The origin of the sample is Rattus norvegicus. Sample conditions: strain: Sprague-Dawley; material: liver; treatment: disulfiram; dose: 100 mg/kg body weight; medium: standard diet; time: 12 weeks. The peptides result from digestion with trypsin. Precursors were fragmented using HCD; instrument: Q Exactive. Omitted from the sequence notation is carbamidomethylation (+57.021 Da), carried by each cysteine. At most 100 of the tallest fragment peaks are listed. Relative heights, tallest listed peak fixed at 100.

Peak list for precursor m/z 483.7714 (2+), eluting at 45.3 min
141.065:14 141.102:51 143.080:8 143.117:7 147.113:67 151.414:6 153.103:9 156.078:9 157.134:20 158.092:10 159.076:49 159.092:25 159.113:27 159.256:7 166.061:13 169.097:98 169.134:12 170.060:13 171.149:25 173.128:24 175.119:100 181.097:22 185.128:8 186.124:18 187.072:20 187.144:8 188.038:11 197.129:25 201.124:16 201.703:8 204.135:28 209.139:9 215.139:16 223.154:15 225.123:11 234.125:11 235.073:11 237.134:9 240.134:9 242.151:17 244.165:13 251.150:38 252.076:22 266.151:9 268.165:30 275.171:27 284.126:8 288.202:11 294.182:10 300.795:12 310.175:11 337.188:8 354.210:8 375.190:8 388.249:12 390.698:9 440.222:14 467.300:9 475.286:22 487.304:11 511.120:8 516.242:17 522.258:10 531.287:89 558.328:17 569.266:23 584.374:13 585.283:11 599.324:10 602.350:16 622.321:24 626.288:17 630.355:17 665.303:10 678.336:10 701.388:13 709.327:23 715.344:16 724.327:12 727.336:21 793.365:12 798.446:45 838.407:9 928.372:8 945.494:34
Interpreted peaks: 175.119: y1+ +R, 531.287: y5+, 630.355: y6+ +V, 701.388: y7+ +A, 798.446: y8+ +P, 169.097: b2+ +PA, 266.151: b3+ +P, 337.188: b4+ +A, 158.092: y1-NH3+, 141.102: a2+, 240.134: APA internal, 268.165: PAV internal
Proposed peptides:
#1 PAPAVPTSAR (confidence 0.99)
Modifications: none; Molecular formula: C42H71N13O13; Mass error: -1.2 ppm; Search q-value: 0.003; Source protein: ATP-dependent RNA helicase DHX29 (Dhx29, D3ZHW0); Position in protein: 45-54; Neutral mass: 965.528 Da